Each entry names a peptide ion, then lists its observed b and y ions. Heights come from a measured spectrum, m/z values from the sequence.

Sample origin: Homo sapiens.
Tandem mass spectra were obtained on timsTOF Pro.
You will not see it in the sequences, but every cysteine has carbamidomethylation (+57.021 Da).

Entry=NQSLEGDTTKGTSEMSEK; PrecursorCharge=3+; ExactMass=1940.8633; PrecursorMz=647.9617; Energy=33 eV
   ProductMz        Abund        label
     363.187         69.9           y3
     494.228         69.0           y4
     549.261        100.0        y10++
     572.267         55.8           b5
     599.785         97.4        y11++
     657.298         84.1        y12++
     685.809         77.9        y13++
     710.303         39.8           y6
     750.330         23.0        y14++
     806.872         67.2        y15++
     811.350         46.9           y7
     850.388         83.2        y16++
     868.372         92.9           y8
    1097.514         21.2          y10
    1319.607         33.6          b13

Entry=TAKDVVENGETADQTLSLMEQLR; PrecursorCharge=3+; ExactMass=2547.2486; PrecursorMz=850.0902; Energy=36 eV
   ProductMz        Abund        label
     288.203         50.7           y2
     395.218         45.8         y6++
     416.214         48.6           b4
     416.262         56.9           y3
     515.282         27.1           b5
     522.254         75.7        b10++
     545.304         56.2           y4
     572.778         66.0        b11++
     614.351        100.0           b6
     665.810         71.5        b13++
     676.345         44.4           y5
     729.839         66.7        b14++
     753.385         66.7        y13++
     780.363         66.7        b15++
     789.429         19.4           y6
     836.905         50.7        b16++
     857.436         40.3           b8
     876.461         47.2           y7
     880.421         68.8        b17++
     914.458         42.4           b9
     989.545         13.9           y8
    1002.483         99.3        b19++
    1043.500         53.5          b10
    1090.593         17.4           y9
    1144.548         23.6          b11
    1218.651         12.5          y10
    1330.612         43.1          b13

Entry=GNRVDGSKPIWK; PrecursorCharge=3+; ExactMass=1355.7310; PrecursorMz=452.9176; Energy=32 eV
   ProductMz        Abund        label
     272.168        100.0         y4++
     328.173         97.9           b3
     446.276         82.1           y3
     542.268         62.1           b5
     543.329         54.7           y4
     599.290         52.6           b6
     686.322         76.9           b7
     814.417         81.1           b8
     815.477         55.8           y7
     911.469         50.5           b9

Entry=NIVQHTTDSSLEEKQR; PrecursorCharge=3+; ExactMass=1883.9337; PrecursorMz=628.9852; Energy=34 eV
   ProductMz        Abund        label
     401.725         81.1         y6++
     431.272         67.6           y3
     455.225         82.0         b8++
     546.270         83.8         y9++
     560.315         54.1           y4
     689.358         60.4           y5
     715.847         67.6        y12++
     829.411         64.8        y14++
     889.474         81.1           y7
     976.506        100.0           y8
    1083.506         72.1          b10
    1192.580         61.3          y10

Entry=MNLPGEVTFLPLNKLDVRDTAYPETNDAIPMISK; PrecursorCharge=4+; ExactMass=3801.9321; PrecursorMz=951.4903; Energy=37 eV
   ProductMz        Abund        label
     234.145        100.0           y2
     246.091         87.5           b2
     359.175         28.6           b3
     456.228         40.5           b4
     575.322         35.1           y5
     741.360         50.0           b7
     759.443         21.4           y7
     874.470         29.8           y8

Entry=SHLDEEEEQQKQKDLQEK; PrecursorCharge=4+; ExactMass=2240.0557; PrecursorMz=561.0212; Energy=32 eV
   ProductMz        Abund        label
     453.209         60.6           b4
     508.790         91.5         y8++
     517.298         83.0           y4
     582.252         61.7           b5
     711.294        100.0           b6
     760.420         64.9           y6
     840.337         60.6           b7
     888.479         72.4           y7
     983.461          9.6        b16++

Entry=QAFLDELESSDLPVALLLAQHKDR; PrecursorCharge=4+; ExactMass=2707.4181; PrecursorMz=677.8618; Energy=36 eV
   ProductMz        Abund        label
     347.171         69.5           b3
     418.241         54.2           y3
     490.785         90.7         y8++
     555.300         64.4           y4
     575.282         60.2           b5
     582.846         38.1        y10++
     632.380         88.1        y11++
     680.907         98.3        y12++
     683.358         36.5           y5
     704.325         94.1           b6
     754.395         34.7           y6
     794.962         72.9        y14++
     817.409         72.0           b7
     838.478         39.0        y15++
     867.480         33.9           y7
     881.994        100.0        y16++
     946.452         65.2           b8
     946.515         91.5        y17++
     980.564         93.2           y8
    1093.648         68.7           y9
    1235.543          7.6          b11
    1360.806         22.9          y12

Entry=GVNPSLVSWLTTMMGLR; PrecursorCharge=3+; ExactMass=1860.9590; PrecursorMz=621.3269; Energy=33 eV
   ProductMz        Abund        label
     476.265         84.8           y4
     607.305         57.0           y5
     667.377         70.9           b7
     708.353         98.7           y6
     754.409         13.9           b8
     809.401        100.0           y7
     922.485         74.7           y8
     940.489         64.6           b9
    1687.855         11.4          b16

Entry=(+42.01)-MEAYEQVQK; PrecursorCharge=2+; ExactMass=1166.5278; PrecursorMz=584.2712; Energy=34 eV
   ProductMz        Abund        label
     275.171         52.8           y2
     303.101         64.6           b2
     374.138         43.1           b3
     374.240         47.2           y3
     502.298         36.8           y4
     631.341         41.0           y5
     666.244         44.4           b5
     794.404        100.0           y6
     865.441         46.5           y7
     994.484         27.8           y8